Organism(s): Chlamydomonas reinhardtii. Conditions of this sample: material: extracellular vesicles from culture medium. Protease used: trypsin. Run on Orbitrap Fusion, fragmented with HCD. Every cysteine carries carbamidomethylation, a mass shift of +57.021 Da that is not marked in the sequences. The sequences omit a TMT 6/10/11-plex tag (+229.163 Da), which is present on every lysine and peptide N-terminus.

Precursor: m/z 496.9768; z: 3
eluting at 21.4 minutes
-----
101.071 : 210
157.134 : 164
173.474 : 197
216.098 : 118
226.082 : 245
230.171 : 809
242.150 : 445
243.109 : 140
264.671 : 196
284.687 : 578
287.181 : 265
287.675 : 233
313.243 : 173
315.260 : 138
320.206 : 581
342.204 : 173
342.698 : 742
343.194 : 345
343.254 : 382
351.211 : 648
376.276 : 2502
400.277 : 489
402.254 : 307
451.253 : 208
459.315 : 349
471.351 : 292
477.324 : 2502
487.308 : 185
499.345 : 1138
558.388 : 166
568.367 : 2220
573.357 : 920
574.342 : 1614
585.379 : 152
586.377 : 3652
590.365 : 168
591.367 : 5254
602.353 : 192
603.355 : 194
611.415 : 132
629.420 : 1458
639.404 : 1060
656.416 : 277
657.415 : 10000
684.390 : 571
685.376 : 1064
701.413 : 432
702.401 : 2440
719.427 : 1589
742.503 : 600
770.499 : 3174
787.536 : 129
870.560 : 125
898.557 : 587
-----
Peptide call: IGVSALQNTK
Est. probability: 99%
Other contenders: none
Monoisotopic mass: 1487.9077 Da
Precursor mass error: +0.6 ppm
Cleavages seen: 9 of 9
Protein match: Ribosomal protein (CHLRE_02g088900v5, A8I8Z4)
Residues the ladder does not order: none
Interpreted peaks: b5 (657.415), y3 (591.367), b4 (586.377), b6 (770.499), y1 (376.276), y2 (477.324), y4-NH3 (702.401), b4-H2O (568.367), y3-NH3 (574.342), y4 (719.427), a5 (629.420), b3 (499.345), b5-H2O (639.404), y3-H2O (573.357), tag ion (230.171), y4-H2O 2+ (351.211), a6 (742.503), b7 (898.557), b2 (400.277), internal LQ (242.150), y4-H2O (701.413), b1 (343.254), y2-H2O (459.315), a3 (471.351), y3-H2O 2+ (287.181), y3-NH3 2+ (287.675), imm Q (101.071), internal QN (243.109), a1 (315.260), a7 (870.560), internal NT (216.098)